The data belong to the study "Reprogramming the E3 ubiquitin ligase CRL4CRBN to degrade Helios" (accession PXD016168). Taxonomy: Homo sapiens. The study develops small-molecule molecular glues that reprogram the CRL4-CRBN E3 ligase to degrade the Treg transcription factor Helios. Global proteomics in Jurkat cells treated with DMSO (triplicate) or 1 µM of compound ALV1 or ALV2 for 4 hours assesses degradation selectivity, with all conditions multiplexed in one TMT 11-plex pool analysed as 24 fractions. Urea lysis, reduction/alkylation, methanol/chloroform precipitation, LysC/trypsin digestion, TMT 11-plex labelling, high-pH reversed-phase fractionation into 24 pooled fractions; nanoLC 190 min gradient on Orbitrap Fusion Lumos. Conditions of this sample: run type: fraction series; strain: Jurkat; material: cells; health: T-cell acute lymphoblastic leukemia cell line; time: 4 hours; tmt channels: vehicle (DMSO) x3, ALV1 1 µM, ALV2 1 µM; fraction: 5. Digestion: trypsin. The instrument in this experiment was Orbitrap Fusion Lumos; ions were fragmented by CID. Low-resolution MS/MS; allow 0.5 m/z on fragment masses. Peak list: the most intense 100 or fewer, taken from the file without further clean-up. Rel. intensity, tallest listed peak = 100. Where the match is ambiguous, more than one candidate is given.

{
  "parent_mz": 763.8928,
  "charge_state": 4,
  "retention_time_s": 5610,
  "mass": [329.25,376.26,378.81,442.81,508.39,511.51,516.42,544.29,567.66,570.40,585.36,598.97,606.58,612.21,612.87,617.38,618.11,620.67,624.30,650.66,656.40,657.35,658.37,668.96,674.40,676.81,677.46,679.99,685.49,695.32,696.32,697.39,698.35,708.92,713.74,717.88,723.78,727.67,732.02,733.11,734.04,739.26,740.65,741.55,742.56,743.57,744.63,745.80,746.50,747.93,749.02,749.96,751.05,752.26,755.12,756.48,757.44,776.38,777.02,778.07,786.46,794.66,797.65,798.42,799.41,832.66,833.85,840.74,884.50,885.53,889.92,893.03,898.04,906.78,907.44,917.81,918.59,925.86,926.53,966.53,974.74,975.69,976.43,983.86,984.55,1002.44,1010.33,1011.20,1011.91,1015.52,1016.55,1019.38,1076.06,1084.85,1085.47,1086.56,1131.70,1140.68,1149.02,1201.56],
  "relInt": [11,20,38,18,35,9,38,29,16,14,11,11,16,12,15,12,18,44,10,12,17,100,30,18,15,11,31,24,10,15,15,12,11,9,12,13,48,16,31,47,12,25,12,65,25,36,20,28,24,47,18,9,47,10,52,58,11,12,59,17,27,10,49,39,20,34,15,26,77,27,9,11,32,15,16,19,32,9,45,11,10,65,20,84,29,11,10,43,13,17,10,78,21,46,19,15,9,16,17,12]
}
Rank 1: [TMT6plex]-ENALVQMADGNQAQLAM[Oxidation]SHLN[Deamidated]GHK[TMT6plex], highly likely
Chemical formula: C122[13C]8H212N36[15N]2O42S2; Calculated monoisotopic mass: 3051.5272 Da; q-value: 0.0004; Protein's organism: Homo sapiens
Peaks accounted for: 376.26 (y1 +K[TMT6plex]); 570.40 (y3 +GH); 685.49 (y4 +N[Deamidated]); 677.46 (y10++); 777.02 (y12++ +AQ); 898.04 (y14++ +NQ); 926.53 (y15++ +G); 983.86 (y16++ +D); 1019.38 (y17++ +A); 1084.85 (y18++ +M); 723.78 (y18+++); 1149.02 (y19++ +Q); 544.29 (b3 +[TMT6plex]-ENA); 657.35 (b4 +L); 756.48 (b5 +V); 884.50 (b6 +Q); 1015.52 (b7 +M); 1201.56 (b9 +AD); 751.05 (b12++ +GNQ); 786.46 (b13++ +A); 516.42 (a3); 658.37 (b4 13C); 757.44 (b5 13C); 885.53 (b6 13C); 1016.55 (b7 13C)